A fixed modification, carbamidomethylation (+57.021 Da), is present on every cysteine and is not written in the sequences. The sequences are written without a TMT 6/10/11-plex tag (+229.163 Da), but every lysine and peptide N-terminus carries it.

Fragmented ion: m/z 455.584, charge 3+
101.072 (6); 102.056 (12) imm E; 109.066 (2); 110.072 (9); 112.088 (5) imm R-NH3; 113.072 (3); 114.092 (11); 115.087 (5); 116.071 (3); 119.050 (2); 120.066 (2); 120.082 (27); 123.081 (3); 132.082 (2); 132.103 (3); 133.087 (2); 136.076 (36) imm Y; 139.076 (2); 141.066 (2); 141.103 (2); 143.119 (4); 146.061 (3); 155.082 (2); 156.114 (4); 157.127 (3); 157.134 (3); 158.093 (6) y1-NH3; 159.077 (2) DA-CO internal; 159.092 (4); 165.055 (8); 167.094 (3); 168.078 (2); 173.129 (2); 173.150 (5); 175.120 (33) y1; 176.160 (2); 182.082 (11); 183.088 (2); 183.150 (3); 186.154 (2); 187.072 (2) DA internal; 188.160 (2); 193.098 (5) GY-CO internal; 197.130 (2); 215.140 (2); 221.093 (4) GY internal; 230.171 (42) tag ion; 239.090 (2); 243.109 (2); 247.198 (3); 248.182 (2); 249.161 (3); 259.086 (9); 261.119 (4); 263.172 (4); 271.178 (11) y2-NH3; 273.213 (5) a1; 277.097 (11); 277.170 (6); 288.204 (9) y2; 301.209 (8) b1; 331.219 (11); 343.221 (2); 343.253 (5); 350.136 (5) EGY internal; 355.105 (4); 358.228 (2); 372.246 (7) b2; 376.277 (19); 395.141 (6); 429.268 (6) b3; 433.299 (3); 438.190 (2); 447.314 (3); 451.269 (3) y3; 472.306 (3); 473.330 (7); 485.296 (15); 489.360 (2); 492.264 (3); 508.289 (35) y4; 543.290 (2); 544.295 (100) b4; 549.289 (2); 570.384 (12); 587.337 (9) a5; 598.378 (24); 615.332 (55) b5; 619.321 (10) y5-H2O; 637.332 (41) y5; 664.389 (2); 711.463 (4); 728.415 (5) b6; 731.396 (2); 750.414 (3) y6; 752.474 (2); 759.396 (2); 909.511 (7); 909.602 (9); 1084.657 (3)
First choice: AAGDAIEGYIR (confidence 0.99)
Chemical formula: C57[13C]4H98N15[15N]O19
Calculated monoisotopic mass: 1363.7299 Da
Intensity explained: 56%
Source protein: Potassium binding protein Kbp (lysM, Q0KCT9)
Neutral mass: 1363.730 Da
Order not shown by the fragments: none

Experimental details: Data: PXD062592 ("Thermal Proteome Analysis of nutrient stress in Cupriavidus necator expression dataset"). Material from Cupriavidus necator H16 was analysed. Cells lysed in urea or heated over a 30–100 °C gradient then lysed; tryptic digestion, TMT-10plex labelling for thermal profiling; nano-LC C18, 300 min gradient; Q Exactive positive mode, top-12 DDA HCD; MaxQuant search. Recorded for this sample: strain: H16; material: cells. Enzyme: trypsin. Tandem mass spectra were obtained on Q Exactive. The software merged each recognised isotope cluster into one peak at charge 1.